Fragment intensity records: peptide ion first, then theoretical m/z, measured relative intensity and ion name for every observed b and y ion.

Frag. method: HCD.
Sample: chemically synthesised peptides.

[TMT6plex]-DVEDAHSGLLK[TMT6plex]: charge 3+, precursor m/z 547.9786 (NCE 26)
746.497   100 = y5
688.335   99 = b4
477.800   90 = y7++
448.719   86 = b6++
759.372   72 = b5
659.465   66 = y4
492.235   64 = b7++
489.360   61 = y2
577.288   55 = b9++
520.746   42 = b8++
376.276   41 = y1
442.282   24 = y6++
633.830   23 = b10++
602.444   17 = y3
573.308   6 = b3
535.314   4 = y8++
896.431   4 = b6
345.197   2 = b1
444.266   2 = b2
649.369   2 = y10++
883.556   1 = y6

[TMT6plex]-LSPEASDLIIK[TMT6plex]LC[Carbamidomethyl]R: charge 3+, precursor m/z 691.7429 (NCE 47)
430.286   100 = b2
343.254   95 = b1
656.382   55 = b4
929.478   53 = b7
175.119   51 = y1
448.234   18 = y3
572.875   18 = y7++
335.150   16 = y2
727.419   15 = b5
918.576   12 = y5
1042.562   9 = b8
805.492   8 = y4
1144.744   8 = y7
459.791   6 = y5++
814.451   5 = b6
822.471   5 = y12++
1031.660   5 = y6
1155.646   5 = b9
1259.771   5 = y8
1346.803   5 = y9
1417.840   5 = y10
403.249   4 = y4++
516.333   4 = y6++
709.424   4 = y10++
630.389   3 = y8++
773.945   2 = y11++
1643.935   2 = y12

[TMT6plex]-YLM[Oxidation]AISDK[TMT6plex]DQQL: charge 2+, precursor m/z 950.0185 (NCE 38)
393.234   100 = b1
506.318   55 = b2
860.504   50 = y5
975.531   35 = y6
1062.563   30 = y7
1246.684   14 = y9
653.353   13 = b3
1175.647   13 = y8
756.413   11 = b9++
837.474   7 = b5
1039.533   6 = b7
820.442   4 = b10++
588.327   3 = y8++

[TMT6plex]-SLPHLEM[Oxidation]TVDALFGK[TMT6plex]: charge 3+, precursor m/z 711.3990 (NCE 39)
332.703   100 = b4++
580.366   91 = y3
453.766   77 = b6++
433.297   75 = y2
430.286   59 = b2
684.855   44 = b10++
664.398   43 = b4
376.276   42 = y1
527.284   36 = b7++
879.514   34 = y6
693.450   32 = y4
389.245   30 = b5++
764.487   28 = y5
577.807   17 = b8++
720.374   12 = b11++
777.482   12 = b5
978.582   10 = y7
317.202   8 = b1
906.525   7 = b6
627.342   5 = b9++
1079.630   5 = y8

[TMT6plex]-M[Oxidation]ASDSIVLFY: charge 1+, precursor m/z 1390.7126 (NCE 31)
949.486   100 = b7
850.418   78 = b6
1062.570   61 = b8
737.334   52 = b5
650.302   38 = b4
1209.639   18 = b9
377.206   15 = b1
448.243   9 = b2
535.275   7 = b3
329.150   3 = y2

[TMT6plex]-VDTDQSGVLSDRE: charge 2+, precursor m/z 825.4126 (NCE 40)
304.162   100 = y2
444.266   77 = b2
660.340   73 = b4
932.452   38 = b7
990.485   38 = y9
329.239   33 = b1
1206.560   18 = y11
1031.521   17 = b8
862.427   13 = y8
788.399   12 = b5
775.394   11 = y7
545.313   10 = b3
506.221   9 = y4
875.431   9 = b6
619.305   8 = y5
1321.587   8 = y12
419.188   6 = y3
1105.512   6 = y10
751.886   5 = b12++
1144.605   4 = b9
1346.664   4 = b11
148.060   3 = y1
718.373   3 = y6

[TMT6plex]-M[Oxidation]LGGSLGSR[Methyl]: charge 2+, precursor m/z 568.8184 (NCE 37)
189.135   100 = y1
760.431   68 = y8
647.347   64 = y7
377.206   29 = b1
691.365   17 = b5
590.326   14 = y6
861.470   14 = b7
446.272   11 = y4
490.290   9 = b2
547.311   8 = b3
804.449   8 = b6
948.502   8 = b8
333.188   6 = y3

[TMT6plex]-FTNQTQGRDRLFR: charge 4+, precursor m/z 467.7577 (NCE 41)
377.239   100 = b1
175.119   65 = y1
478.286   64 = b2
592.329   52 = b3
296.190   48 = y4++
435.271   38 = y3
322.187   25 = y2
516.281   16 = b11+++
353.703   11 = y5++
720.388   9 = b4
639.325   7 = b9++
746.392   7 = y12++
591.373   6 = y4
497.931   5 = y12+++
349.865   4 = y8+++
464.248   4 = y11+++
574.818   4 = y9++
478.586   3 = b10+++
638.847   3 = y10++
717.376   3 = b10++
288.172   2 = y6+++
307.179   2 = y7+++
383.548   2 = y9+++
524.294   2 = y8++
581.812   2 = b8++
695.869   2 = y11++
706.399   2 = y5
821.435   2 = b5

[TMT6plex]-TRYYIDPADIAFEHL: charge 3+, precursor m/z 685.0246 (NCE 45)
521.282   100 = b6++
662.840   62 = b9++
269.161   23 = y2
1041.557   18 = b6
244.163   8 = b2++
605.327   8 = b8++
407.226   6 = b4++
569.808   6 = b7++
1324.673   6 = b9
325.695   4 = b3++
463.768   4 = b5++
487.319   3 = b2
719.382   3 = b10++
813.446   3 = b4
331.218   2 = b1
398.203   2 = y3
926.530   2 = b5
616.309   1 = y5
754.901   1 = b11++

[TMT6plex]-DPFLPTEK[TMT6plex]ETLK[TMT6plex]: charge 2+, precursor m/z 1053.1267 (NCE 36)
345.197   100 = b1
881.032   84 = y11++
702.402   82 = b4
1403.851   64 = y8
589.318   45 = b3
376.276   26 = y1
758.971   14 = y9++
1076.708   14 = y5
1761.056   14 = y11
590.407   13 = y3
489.360   8 = y2
719.450   8 = y4
442.250   7 = b2
1386.803   7 = b8
1029.545   6 = b7
1516.935   6 = y9
808.950   5 = b10++
1205.751   5 = y6
758.427   4 = b9++
1306.798   4 = y7
865.492   3 = b11++
900.503   3 = b6
1515.846   3 = b9
603.379   2 = y6++
693.905   2 = b8++
799.455   2 = b5
832.505   2 = y10++
1616.894   2 = b10
1664.004   2 = y10

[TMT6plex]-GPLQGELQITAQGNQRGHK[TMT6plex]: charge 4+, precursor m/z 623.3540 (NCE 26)
663.365   100 = y10++
719.907   53 = y11++
811.451   42 = b6
783.937   40 = y12++
612.842   36 = y9++
577.323   20 = y8++
625.387   15 = b4
513.294   14 = y7++
1052.594   14 = b8
924.535   13 = b7
682.409   11 = b5
497.328   10 = b3
840.479   9 = y13++
480.274   8 = y11+++
560.655   7 = y13+++
376.276   6 = y1
442.579   5 = y10+++
484.783   4 = y6++
522.960   4 = y12+++
622.676   3 = y15+++
933.511   3 = y15++

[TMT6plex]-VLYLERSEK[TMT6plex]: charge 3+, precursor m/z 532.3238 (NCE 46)
442.323   100 = b2
605.386   72 = b3
329.239   66 = b1
376.276   39 = y1
592.350   39 = y3
505.318   19 = y2
718.470   16 = b4
847.513   11 = b5
374.729   10 = y4++
633.866   10 = y8++
1266.725   8 = y8
502.311   4 = b6++
495.793   2 = y6++
610.348   2 = b8++
748.451   2 = y4
877.494   2 = y5
1153.641   2 = y7

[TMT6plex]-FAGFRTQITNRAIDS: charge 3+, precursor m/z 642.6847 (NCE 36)
505.297   100 = b3
404.737   80 = b5++
776.390   70 = y7
575.832   55 = b8++
626.356   55 = b9++
652.366   55 = b4
221.077   50 = y2
519.290   50 = b7++
775.408   50 = y14++
683.377   45 = b10++
377.239   40 = b1
448.276   35 = b2
889.474   35 = y8
675.342   25 = y6
1118.580   20 = y10
106.050   15 = y1
455.261   15 = b6++
1017.532   15 = y9
561.299   10 = y5

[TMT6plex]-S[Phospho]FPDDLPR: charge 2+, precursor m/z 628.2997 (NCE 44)
385.256   100 = y3
175.119   86 = y1
272.172   42 = y2
500.283   41 = y4
397.169   14 = b1
712.362   12 = y6
859.431   5 = y7
871.344   5 = b5
615.310   3 = y5
756.317   3 = b4
356.685   2 = y6++